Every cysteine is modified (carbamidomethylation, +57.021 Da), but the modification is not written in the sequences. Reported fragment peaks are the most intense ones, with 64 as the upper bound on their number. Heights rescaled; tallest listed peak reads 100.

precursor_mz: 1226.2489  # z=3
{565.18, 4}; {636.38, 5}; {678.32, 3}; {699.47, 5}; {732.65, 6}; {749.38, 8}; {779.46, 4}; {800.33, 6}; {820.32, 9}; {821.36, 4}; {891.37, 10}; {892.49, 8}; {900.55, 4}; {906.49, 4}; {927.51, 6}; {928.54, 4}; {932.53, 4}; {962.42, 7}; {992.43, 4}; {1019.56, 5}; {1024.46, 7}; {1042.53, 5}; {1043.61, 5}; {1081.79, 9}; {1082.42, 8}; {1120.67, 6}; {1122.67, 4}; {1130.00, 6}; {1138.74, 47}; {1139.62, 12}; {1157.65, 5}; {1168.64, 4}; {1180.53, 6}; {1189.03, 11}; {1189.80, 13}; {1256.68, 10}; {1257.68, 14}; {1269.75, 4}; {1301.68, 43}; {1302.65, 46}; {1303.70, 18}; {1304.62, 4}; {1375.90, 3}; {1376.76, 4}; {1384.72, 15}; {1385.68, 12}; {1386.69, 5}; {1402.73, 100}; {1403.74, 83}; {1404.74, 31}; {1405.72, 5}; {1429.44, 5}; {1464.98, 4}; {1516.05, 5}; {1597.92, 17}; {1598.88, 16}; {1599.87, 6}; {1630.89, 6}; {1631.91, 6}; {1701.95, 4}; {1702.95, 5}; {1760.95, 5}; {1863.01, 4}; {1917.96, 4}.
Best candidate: ITELLEDLDDVQNVYTNADITPELAAALEEDED
Probability: 0.99
Also possible: none
PTMs: none | Intensity explained: 56% | Cleavages seen: 18 of 32 | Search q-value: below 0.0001 | Source protein: Probable transcriptional regulatory protein H641_01718 (H641_01718, U1F296) | Protein's organism: Cutibacterium granulosum | Order taken from the database: I1-E6, D7-L8, N13-V14, T16-N17, P22-L24, E29-D33
Ion assignments: y13 1402.73, y13 13C 1403.74, y12 or b23^2 1301.68, b14 1597.92, b14 13C 1598.88, b12 1384.72, b12 13C 1385.68, b21^2 1189.03, b11 1256.68, y8 891.37, b19^2 1081.79, y7 820.32, y6 749.38, y9 962.42, y15 1630.89, b8 927.51, y15 13C 1631.91, y5 636.38, b9 1042.53, b10 1157.65, b15 1760.95, b6 699.47, y16 13C 1702.95, b26^2 1429.44, b27^2 1464.98, b8 13C 928.54, y16 1701.95, y7 13C 821.36

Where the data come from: The biological material was derived from Cutibacterium granulosum DSM 20700. Digestion: trypsin. Fragment spectra were generated by CID and measured on Orbitrap Fusion Lumos. Expect fragment mass errors of up to 0.5 m/z.